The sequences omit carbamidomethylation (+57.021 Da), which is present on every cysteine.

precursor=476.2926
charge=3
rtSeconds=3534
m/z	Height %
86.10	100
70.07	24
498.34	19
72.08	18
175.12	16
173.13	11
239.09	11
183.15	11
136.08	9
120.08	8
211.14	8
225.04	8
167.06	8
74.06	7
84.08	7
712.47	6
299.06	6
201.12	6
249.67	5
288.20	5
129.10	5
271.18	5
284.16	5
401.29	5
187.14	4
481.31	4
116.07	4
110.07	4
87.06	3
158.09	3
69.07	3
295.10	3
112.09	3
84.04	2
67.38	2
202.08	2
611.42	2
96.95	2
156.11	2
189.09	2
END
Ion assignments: 86.10 = Imm-L/I, 70.07 = Imm-P, 498.34 = y4, 72.08 = Imm-V, 175.12 = y1, 173.13 = a2, 183.15 = int(LP-CO), 211.14 = int(LP), 74.06 = Imm-T, 712.47 = y6, 201.12 = b2, 249.67 = y4 2+, 288.20 = y2, 271.18 = y2-NH3, 284.16 = b3-H2O, 401.29 = y3, 481.31 = y4-NH3, 87.06 = Imm-N, 158.09 = y1-NH3, 112.09 = Imm-R-NH3, 202.08 = int(NS), 611.42 = y5, 189.09 = int(ST)
Match: ISTVNSLTLPILR
Assignment confidence: high, 99%
Also possible: nothing close
Modifications: none
Calculated monoisotopic mass: 1425.8555 Da
Mass error: +0.3 ppm
Bond coverage: 7 of 12
Neutral mass: 1425.856 Da

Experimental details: The enzyme used for digestion was trypsin. Fragmentation = HCD.